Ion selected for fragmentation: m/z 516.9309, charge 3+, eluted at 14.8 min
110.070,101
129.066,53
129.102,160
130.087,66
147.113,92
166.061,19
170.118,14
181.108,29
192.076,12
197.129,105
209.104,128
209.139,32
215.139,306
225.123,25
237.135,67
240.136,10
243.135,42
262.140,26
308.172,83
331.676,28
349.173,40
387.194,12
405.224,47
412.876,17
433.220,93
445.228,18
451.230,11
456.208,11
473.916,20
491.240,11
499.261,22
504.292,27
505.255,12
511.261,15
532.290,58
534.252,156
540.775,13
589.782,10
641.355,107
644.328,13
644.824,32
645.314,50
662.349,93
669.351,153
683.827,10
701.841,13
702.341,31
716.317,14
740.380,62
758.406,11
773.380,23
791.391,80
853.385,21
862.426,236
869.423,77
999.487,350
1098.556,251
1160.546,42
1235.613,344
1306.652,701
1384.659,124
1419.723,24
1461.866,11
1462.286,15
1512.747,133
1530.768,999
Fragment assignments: 110.070 -> Imm-H | 129.102 -> y1-H2O | 130.087 -> y1-NH3 | 147.113 -> y1 | 181.108 -> internal AH-CO | 209.104 -> internal AH | 209.139 -> internal HV-CO | 215.139 -> a2 | 225.123 -> b2-H2O | 237.135 -> internal HV | 243.135 -> b2 | 262.140 -> y2 | 308.172 -> internal AHV | 331.676 -> y6^2 | 349.173 -> y3 | 387.194 -> y7-H2O^2 | 433.220 -> b4-H2O | 445.228 -> internal AHVH | 451.230 -> b4 | 473.916 -> y13^3 | 491.240 -> y9-H2O^2 | 499.261 -> b9-H2O^2 | 511.261 -> precursor-NH3^3 | 532.290 -> b5-H2O | 534.252 -> y5 | 540.775 -> y10-H2O^2 | 644.328 -> b12^2 | 644.824 -> y12-H2O^2 | 662.349 -> y6 | 669.351 -> b6-H2O | 701.841 -> b13^2 | 740.380 -> b7-H2O | 773.380 -> y7-H2O | 791.391 -> y7 | 862.426 -> y8 | 869.423 -> b8-H2O | 999.487 -> y9 | 1098.556 -> y10 | 1235.613 -> y11 | 1306.652 -> y12 | 1384.659 -> b13-H2O | 1419.723 -> y13
Peptide candidates:
* EIAHVHAEKGQSDK [confident]
Mods: none | Molecular formula: C65H105N21O23 | Error: +1.1 ppm | Explained intensity: 70% | Source protein: Armadillo-like helical domain-containing protein 4 (ARMH4, Q86TY3) | Organism: Homo sapiens | Precursor neutral mass: 1547.771 Da | Residues the ladder does not order: G10-Q11

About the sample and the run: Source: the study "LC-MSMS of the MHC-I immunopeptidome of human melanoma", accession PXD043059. Sample source (organism): Homo sapiens. Experimental condition: extract: MHC class I immunoprecipitated peptides. The spectra come from peptides that were not subjected to protease digestion. Run on orbitrap.